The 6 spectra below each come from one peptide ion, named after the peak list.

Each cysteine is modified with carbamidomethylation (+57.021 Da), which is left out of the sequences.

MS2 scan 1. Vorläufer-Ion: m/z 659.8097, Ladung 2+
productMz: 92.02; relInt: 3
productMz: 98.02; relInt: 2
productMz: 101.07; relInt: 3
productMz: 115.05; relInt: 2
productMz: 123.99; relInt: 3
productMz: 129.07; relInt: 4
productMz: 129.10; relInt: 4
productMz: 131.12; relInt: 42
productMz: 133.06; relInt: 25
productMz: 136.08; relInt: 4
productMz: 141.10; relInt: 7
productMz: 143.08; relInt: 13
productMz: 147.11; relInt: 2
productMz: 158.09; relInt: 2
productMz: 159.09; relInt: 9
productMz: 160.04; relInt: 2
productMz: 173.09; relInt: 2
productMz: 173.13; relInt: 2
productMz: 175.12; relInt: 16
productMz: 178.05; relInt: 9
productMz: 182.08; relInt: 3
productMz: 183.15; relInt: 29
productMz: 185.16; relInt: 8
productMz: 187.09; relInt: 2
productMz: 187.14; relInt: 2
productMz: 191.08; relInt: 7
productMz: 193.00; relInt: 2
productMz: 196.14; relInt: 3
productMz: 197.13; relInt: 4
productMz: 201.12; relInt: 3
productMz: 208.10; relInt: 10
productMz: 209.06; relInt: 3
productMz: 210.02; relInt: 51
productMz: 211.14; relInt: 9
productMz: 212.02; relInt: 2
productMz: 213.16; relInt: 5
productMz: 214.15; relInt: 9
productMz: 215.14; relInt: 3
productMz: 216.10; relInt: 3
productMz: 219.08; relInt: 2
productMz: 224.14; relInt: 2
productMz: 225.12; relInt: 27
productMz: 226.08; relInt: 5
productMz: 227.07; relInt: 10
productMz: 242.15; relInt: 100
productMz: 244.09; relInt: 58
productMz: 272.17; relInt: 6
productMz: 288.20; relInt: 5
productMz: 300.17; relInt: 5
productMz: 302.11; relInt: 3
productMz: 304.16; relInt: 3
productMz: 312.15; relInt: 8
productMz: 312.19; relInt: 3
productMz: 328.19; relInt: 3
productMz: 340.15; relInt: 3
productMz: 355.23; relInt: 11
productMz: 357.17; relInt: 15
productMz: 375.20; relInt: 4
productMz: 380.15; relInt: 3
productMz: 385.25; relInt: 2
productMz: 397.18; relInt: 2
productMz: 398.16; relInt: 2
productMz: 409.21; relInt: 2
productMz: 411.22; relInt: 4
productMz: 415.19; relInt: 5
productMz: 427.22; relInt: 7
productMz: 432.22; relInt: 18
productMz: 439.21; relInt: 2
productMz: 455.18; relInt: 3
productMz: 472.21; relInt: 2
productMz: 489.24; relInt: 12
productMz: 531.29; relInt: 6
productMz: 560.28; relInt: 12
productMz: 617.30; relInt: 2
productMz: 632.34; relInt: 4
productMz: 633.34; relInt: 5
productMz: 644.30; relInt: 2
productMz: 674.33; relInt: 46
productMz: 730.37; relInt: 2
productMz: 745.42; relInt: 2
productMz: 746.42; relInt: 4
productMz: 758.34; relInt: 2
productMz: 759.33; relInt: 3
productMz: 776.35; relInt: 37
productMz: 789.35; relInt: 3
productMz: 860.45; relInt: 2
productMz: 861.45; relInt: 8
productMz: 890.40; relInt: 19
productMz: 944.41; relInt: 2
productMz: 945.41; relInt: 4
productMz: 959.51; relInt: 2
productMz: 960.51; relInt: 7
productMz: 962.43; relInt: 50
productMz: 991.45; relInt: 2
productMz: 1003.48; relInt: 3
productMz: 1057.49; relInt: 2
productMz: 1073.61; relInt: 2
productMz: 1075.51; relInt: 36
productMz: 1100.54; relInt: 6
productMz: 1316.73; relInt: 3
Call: SMPITDPCELR (confidence 90%)
Mass error: -0.7 ppm
Bonds covered: 7 of 10
Species: Mus musculus
Observed mass: 1317.605 Da
Termini: one end was not made by the enzyme
Peak annotations:
158.09	y1-NH3
175.12	y1
191.08	a2
219.08	b2
288.20	y2
674.33	y5
789.35	y6
890.40	y7
1003.48	y8
1100.54	y9

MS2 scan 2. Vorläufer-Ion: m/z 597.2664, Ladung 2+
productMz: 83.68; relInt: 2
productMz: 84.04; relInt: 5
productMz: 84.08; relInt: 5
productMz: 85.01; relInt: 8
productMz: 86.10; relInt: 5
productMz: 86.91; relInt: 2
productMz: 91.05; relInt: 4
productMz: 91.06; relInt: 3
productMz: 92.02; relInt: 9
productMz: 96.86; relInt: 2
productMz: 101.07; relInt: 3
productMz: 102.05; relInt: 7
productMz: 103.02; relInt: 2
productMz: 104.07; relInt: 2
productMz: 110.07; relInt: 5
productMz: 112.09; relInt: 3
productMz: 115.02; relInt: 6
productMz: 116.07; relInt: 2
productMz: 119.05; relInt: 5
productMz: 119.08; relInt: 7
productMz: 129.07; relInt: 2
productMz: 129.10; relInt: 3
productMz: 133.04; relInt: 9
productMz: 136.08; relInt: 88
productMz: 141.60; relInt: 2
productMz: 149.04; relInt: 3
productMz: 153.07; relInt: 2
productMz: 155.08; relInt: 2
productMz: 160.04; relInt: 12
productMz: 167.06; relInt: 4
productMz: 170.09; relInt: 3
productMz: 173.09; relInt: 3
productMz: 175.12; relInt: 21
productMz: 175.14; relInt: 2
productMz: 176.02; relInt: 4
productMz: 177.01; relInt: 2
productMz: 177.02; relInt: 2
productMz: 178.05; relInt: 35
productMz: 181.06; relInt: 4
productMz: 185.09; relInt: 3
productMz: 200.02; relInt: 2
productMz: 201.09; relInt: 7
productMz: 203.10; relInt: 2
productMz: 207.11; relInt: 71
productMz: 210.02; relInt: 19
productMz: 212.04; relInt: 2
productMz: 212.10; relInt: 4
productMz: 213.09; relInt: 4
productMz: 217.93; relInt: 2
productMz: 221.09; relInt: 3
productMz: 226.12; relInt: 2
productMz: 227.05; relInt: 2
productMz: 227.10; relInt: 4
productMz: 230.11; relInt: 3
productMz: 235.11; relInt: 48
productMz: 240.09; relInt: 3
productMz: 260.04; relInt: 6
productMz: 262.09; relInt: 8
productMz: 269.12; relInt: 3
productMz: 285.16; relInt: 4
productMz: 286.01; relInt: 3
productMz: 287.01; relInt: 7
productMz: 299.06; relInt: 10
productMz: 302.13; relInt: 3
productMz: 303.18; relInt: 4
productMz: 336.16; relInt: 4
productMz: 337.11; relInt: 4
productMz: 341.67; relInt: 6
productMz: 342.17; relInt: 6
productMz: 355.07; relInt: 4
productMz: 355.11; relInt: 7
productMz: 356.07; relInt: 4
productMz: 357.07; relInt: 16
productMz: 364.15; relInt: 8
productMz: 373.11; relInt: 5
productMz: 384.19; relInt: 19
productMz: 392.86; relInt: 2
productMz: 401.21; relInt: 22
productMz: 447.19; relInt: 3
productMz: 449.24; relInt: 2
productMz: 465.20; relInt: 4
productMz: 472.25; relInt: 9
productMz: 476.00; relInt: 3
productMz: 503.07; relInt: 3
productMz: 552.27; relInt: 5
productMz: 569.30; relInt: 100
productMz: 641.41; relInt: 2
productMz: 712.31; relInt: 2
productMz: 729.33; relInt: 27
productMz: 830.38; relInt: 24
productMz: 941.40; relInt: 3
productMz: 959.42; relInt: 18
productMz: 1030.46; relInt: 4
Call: YAETCPAPER (confidence 99%)
Mass error: -0.0 ppm
Bonds covered: 8 of 9
Species: Mus musculus
Observed mass: 1192.518 Da
Termini: one end was not made by the enzyme
Peak annotations:
84.04	immonium E-H2O
102.05	immonium E
112.09	immonium R-NH3
133.04	immonium C(cam)
136.08	immonium Y
173.09	int(AE-CO)
175.12	y1
201.09	int(AE)
207.11	a2
227.10	int(PE)
235.11	b2
262.09	int(TC)
285.16	y5^2
302.13	int(AET)
336.16	a3
364.15	b3
384.19	y3-NH3
401.21	y3
447.19	b4-H2O
465.20	b4
472.25	y4
552.27	y5-NH3
569.30	y5
712.31	y6-NH3
729.33	y6
830.38	y7
959.42	y8
1030.46	y9

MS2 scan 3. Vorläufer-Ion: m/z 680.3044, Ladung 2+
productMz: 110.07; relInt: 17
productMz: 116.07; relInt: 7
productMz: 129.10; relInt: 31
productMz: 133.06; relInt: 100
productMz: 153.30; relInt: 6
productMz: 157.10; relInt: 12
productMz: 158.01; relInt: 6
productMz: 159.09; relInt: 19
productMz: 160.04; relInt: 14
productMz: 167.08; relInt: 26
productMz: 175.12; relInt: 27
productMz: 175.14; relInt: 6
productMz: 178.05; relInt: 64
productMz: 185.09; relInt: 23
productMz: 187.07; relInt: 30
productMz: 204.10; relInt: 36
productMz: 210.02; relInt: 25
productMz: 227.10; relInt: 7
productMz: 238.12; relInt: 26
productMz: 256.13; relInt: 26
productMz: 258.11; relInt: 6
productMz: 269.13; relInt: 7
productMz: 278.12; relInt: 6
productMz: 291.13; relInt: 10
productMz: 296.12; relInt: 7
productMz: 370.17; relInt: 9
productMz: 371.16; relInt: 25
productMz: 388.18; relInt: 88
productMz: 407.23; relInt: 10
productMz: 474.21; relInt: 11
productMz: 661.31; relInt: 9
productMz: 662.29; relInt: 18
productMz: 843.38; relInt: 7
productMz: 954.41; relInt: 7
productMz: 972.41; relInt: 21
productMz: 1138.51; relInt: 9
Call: LKDDQDGAEPSAN (confidence 90%)
Mass error: -0.6 ppm
Bonds covered: 5 of 12
Species: Mus musculus
Observed mass: 1358.594 Da
Termini: one end was not made by the enzyme
Peak annotations:
133.06	y1
157.10	int(PS-CO)
167.08	int(PS-H2O)
185.09	int(PS)
187.07	y2-NH3
204.10	y2
227.10	int(EP)
238.12	int(PSA-H2O)
256.13	int(PSA)
258.11	int(GAE)
291.13	y3
370.17	y4-H2O
371.16	y4-NH3
388.18	y4
843.38	b8
954.41	b9-H2O
1138.51	b11-H2O

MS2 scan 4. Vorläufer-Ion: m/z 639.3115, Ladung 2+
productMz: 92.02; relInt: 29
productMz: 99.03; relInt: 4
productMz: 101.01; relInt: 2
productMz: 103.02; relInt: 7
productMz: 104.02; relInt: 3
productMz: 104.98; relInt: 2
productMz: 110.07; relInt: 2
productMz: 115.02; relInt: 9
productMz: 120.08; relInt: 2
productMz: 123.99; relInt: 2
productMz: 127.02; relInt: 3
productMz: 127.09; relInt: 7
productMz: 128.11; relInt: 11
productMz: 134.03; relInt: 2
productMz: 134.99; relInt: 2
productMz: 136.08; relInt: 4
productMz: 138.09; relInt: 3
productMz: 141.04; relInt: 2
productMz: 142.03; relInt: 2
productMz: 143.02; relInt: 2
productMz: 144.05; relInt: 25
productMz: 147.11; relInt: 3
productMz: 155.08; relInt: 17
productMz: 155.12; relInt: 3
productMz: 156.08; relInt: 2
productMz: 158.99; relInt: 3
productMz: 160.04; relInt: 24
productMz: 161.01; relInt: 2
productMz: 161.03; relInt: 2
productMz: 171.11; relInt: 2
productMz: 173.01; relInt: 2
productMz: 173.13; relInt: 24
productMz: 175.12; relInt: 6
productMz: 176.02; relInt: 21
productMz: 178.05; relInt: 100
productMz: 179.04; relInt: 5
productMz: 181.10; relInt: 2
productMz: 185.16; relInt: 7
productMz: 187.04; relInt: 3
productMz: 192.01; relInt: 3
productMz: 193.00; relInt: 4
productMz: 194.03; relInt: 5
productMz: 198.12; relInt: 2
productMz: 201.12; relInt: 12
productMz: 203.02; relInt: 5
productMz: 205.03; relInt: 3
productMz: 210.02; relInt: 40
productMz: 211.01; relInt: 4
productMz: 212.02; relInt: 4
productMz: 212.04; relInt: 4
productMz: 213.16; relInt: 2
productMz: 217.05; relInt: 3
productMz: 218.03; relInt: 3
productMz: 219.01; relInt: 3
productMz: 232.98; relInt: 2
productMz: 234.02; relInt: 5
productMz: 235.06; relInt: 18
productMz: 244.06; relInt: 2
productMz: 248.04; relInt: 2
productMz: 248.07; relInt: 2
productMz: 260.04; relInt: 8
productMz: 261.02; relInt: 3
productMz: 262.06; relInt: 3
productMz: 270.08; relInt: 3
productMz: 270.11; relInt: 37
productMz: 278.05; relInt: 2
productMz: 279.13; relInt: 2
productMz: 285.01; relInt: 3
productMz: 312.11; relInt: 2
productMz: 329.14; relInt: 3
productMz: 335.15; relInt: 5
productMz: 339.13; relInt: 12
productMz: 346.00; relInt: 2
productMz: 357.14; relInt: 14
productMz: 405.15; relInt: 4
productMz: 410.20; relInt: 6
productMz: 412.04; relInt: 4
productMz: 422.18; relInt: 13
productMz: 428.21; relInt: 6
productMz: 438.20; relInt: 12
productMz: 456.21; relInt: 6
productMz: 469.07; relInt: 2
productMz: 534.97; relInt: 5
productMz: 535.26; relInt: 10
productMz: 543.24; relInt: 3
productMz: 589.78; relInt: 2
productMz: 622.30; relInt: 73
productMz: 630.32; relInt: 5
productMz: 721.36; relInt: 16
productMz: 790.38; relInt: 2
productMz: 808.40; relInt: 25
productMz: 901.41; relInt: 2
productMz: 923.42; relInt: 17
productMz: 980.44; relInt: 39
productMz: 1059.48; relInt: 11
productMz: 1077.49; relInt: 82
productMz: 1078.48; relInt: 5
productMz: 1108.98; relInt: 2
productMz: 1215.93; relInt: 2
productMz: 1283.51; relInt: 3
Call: VTPGDSVSLSCR (confidence 99%)
Mass error: +0.2 ppm
Bonds covered: 10 of 11
Observed mass: 1276.608 Da
Termini: one end was not made by the enzyme
Peak annotations:
173.13	a2
175.12	y1
201.12	b2
270.11	int(PGD)
335.15	y2
357.14	int(PGDS)
405.15	y3-NH3
422.18	y3
456.21	int(PGDSV)
535.26	y4
543.24	int(PGDSVS)
622.30	y5
721.36	y6
790.38	y7-H2O
808.40	y7
923.42	y8
980.44	y9
1059.48	y10-H2O
1077.49	y10

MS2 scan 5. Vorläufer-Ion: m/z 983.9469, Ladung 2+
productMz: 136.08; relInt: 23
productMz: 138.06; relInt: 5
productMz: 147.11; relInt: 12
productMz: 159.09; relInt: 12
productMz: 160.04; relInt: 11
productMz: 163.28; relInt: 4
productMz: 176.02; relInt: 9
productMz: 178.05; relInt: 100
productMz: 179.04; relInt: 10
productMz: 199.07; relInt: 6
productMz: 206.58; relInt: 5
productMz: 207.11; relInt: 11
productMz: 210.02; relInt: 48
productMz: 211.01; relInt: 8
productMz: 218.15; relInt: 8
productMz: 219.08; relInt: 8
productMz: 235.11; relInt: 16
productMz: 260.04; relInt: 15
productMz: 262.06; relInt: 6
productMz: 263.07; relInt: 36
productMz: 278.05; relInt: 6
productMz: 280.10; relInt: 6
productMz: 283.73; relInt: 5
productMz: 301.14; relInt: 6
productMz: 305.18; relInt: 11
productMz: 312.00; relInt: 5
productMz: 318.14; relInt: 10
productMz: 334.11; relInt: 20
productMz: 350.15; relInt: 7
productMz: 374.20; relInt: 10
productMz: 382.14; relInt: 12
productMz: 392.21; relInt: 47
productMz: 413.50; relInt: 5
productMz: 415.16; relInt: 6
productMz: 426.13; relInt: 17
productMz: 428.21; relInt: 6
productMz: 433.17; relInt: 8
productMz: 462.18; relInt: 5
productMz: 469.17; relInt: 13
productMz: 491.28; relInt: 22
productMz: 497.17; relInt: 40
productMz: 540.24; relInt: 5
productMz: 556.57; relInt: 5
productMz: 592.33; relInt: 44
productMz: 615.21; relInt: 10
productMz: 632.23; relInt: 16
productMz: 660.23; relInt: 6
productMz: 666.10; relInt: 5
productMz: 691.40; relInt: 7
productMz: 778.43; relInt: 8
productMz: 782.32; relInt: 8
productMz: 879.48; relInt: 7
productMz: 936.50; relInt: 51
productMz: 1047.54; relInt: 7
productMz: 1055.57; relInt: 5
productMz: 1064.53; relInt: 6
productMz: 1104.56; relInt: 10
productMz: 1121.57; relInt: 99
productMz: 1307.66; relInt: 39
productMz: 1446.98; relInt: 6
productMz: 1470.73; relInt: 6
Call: YAM[+15.9949]DYWGQGTSVTVSSAK (confidence 99%)
Mass error: +0.7 ppm
Bonds covered: 15 of 17
Observed mass: 1965.879 Da
Termini: one end was not made by the enzyme
Peak annotations:
136.08	immonium Y
147.11	y1
159.09	immonium W
207.11	a2
218.15	y2
219.08	int(AM[+15.9949])
235.11	b2
263.07	int(M[+15.9949]D)
305.18	y3
318.14	b3-CH4SO
334.11	int(AM[+15.9949]D)
350.15	int(YW)
374.20	y4-H2O
382.14	b3
392.21	y4
426.13	int(M[+15.9949]DY)
433.17	b4-CH4SO
469.17	a4
491.28	y5
497.17	b4
592.33	y6
632.23	a5
660.23	b5
691.40	y7
778.43	y8
879.48	y9
936.50	y10
1121.57	y12
1307.66	y13
1470.73	y14

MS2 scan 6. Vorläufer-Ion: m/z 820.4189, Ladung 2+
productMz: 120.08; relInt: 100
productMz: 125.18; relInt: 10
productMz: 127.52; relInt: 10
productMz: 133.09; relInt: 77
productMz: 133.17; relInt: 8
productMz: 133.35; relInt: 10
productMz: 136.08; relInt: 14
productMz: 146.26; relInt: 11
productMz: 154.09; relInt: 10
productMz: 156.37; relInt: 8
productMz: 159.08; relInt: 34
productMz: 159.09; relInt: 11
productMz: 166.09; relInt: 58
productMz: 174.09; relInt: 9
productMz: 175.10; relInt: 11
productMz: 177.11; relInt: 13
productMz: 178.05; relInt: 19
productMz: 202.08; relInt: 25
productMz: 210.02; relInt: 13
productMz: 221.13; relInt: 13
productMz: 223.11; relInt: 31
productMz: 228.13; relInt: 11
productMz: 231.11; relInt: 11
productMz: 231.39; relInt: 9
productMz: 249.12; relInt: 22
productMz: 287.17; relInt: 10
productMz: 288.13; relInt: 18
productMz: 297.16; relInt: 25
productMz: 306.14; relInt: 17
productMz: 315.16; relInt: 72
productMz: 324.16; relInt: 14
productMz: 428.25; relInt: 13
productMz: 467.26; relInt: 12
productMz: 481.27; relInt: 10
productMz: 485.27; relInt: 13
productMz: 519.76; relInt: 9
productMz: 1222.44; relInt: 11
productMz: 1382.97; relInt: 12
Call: NSLLGIEGANSIFTGF (confidence 90%)
Mass error: -1.3 ppm
Bonds covered: 7 of 15
Observed mass: 1638.823 Da
Termini: one end was not made by the enzyme
Peak annotations:
120.08	immonium F
159.08	int(TG)
166.09	y1
174.09	a2
202.08	b2
221.13	int(FT-CO)
223.11	y2
231.11	int(FT-H2O)
249.12	int(FT)
287.17	a3
297.16	b3-H2O
306.14	y3-H2O
315.16	b3
324.16	y3
428.25	b4
467.26	b5-H2O
485.27	b5

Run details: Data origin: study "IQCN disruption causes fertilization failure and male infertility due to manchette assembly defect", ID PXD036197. The sample is from Mus musculus. The study examines how loss of the IQ-motif protein IQCN causes sperm head defects and fertilization failure. Calmodulin was immunoprecipitated from testes of wild-type and Iqcn knockout mice (two per group) and co-precipitated proteins were quantified label-free by LC-MS to find calmodulin-binding proteins altered by IQCN loss. enzyme=trypsin. Data were collected on Q Exactive HF. Multiply charged fragments may be listed at their singly charged m/z, since the data were charge-deconvoluted.